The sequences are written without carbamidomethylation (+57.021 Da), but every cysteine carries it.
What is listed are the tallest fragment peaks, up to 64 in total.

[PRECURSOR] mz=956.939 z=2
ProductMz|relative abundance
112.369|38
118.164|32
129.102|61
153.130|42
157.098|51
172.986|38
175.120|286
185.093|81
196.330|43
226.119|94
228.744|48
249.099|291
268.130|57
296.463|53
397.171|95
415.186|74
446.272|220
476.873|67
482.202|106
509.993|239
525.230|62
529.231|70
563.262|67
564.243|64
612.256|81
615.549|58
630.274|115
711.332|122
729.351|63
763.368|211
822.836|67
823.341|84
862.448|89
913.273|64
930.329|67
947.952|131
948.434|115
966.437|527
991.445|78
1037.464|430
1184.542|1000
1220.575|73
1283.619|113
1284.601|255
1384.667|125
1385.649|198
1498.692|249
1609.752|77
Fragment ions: y1 at 175.120, y4 at 446.272, y9 at 966.437, y10 at 1037.464, y11 at 1184.542, y12 at 1283.619, y13 at 1384.667, y14 at 1498.692, b2 at 185.093, b4 at 415.186, b5 at 529.231, b6 at 630.274, b7 at 729.351, y15-H2O at 1609.752, b3-H2O at 268.130, b4-H2O at 397.171, b6-H2O at 612.256, b7-H2O at 711.332, a2 at 157.098, parent-H2O^2+ at 947.952, parent-NH3^2+ at 948.434
Best candidate: SPTENTVFASCSADASIR
Match confidence: 99%
PTMs: only the fixed ones; From protein: Glutamate-rich WD repeat-containing protein 1 (GRWD1, Q9BQ67); Protein positions: 270-287; Neutral mass: 1911.863 Da

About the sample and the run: Species: Homo sapiens. Sample details: strain: HEK293T; material: cells; method: Q Exactive, data-dependent MS/MS. Spectra were acquired by HCD fragmentation.